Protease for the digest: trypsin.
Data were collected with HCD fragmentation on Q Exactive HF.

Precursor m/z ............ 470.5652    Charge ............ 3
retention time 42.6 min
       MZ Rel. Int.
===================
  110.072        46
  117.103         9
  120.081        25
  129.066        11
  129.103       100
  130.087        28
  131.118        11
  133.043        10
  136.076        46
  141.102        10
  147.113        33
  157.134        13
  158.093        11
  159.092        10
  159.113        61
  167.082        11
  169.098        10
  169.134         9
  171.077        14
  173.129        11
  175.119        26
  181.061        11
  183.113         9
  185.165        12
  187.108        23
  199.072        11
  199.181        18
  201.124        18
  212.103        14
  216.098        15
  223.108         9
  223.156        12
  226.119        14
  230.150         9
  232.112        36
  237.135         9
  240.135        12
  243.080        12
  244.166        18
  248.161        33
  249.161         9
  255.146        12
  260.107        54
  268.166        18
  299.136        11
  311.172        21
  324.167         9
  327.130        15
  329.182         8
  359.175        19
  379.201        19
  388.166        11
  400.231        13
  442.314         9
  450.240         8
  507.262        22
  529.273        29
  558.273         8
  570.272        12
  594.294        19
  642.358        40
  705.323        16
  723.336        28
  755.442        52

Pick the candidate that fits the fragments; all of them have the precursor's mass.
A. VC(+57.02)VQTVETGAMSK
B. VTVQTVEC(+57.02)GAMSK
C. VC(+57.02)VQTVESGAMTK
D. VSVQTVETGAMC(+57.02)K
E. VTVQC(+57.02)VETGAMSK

Which one? C, VC(+57.02)VQTVESGAMTK. Count of matched b and y ions: 5 for A, 2 for B, 9 for C, 2 for D and 4 for E.

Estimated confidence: confident
Annotation: 147.113 (y1), 248.161 (y2), 379.201 (y3), 450.240 (y4), 507.262 (y5), 594.294 (y6), 723.336 (y7), 260.107 (b2), 359.175 (b3), 129.103 (y1-H2O), 130.087 (y1-NH3), 230.150 (y2-H2O), 705.323 (y7-H2O), 570.272 (b5-H2O), 232.112 (a2), 216.098 (internal-SGA), 311.172 (internal-VQT-H2O), 329.182 (internal-VQT), 388.166 (internal-C(+57.02)VQ), 133.043 (Imm-C(cam))